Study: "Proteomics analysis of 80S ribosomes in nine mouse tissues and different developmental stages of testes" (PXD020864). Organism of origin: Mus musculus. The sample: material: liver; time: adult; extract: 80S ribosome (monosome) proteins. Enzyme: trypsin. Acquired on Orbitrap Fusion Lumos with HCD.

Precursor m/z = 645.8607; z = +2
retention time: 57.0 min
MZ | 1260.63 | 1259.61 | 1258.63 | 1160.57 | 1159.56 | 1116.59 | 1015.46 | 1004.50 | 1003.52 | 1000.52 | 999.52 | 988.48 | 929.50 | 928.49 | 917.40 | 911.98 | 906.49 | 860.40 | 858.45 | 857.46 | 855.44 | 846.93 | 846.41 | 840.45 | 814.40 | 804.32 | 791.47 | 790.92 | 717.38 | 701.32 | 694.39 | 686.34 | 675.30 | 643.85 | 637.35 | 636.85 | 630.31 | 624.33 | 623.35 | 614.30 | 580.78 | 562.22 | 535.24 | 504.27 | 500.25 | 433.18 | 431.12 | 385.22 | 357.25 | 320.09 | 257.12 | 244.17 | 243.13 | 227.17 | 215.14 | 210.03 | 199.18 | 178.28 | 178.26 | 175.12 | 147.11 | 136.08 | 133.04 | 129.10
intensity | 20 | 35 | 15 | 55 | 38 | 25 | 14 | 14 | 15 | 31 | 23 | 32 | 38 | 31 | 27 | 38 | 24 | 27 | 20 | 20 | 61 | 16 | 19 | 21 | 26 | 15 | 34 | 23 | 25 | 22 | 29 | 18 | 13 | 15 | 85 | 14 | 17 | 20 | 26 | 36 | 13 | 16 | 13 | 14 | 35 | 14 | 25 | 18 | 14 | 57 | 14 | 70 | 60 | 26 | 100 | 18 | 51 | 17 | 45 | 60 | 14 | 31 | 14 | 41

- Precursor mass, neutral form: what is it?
  1289.707 Da; that is (m/z − 1.00728) times 2.

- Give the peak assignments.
  175.12 is y1 | 791.47 is y6 | 906.49 is y7 | 385.22 is b3 | 500.25 is b4 | 614.30 is b5 | 840.45 is b7 | 1003.52 is b8 | 1116.59 is b9 | 1004.50 is y8-NH3 | 636.85 is prec-H2O 2+ | 637.35 is prec-NH3 2+ | 136.08 is imm(Y)

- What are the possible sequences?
  RLDDNLLYLR
Certainty: confident
Probable co-eluting peptide: IEGDM(+15.99)IVC(+57.02)AAYAHELPK/3 at m/z 644.98, with 147.11 is y1 | 243.13 is b2 | 244.17 is y2 | 357.25 is y3 | 562.22 is b5 | 623.35 is y5 | 675.30 is b6 | 694.39 is y6 | 857.46 is y7 | 928.49 is y8 | 999.52 is y9 | 1159.56 is y10 | 1258.63 is y11